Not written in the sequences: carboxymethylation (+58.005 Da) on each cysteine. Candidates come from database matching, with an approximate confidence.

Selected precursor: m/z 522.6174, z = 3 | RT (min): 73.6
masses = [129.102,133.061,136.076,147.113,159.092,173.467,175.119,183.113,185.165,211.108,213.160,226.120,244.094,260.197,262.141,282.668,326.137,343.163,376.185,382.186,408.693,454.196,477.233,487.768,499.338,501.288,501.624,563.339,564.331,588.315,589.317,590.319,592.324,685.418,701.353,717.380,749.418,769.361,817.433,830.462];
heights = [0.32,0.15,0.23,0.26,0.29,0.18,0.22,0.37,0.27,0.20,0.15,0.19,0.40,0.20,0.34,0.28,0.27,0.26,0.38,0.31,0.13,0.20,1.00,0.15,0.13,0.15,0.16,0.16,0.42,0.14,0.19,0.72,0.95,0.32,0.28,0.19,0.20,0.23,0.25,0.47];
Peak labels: 129.102 y1-H2O+ | 147.113 y1+ | 159.092 imm. W | 382.186 b3+ | 487.768 y7++ | 499.338 y4-CH4SO+ | 501.288 parent-CH4SO+++ | 501.624 parent-CH4SO+++ isotope | 563.339 y4+ | 564.331 a5+ | 592.324 b5+ | 685.418 y5-CH4SO+ | 749.418 y5+ | 817.433 b7+
Potential peptides:
- [Gln->pyro-Glu]-QNRPIPQWIRM[Oxidation]K (0.90)
Mods: cyclisation to pyroglutamate on the N-terminus and oxidation on M11; Chemical formula: C70H112N22O17S; Calculated mass: 1564.8297 Da; Error: +0.5 ppm; Share of listed intensity explained: 35%; Backbone bonds with an ion: 5 of 11; Observed mass: 1564.830 Da; Residues whose order the peaks leave open: Q1-R3, P4-I5, P6-Q7, I9-M11

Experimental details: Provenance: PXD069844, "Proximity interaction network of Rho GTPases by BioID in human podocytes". Species: Homo sapiens. Experimental condition: material: immortalized podocytes, streptavidin pulldown; treatment: BioID bait Cdc42; genotype: wild type. Proteins were cut into peptides with trypsin. Tandem mass spectra were obtained on Orbitrap Fusion.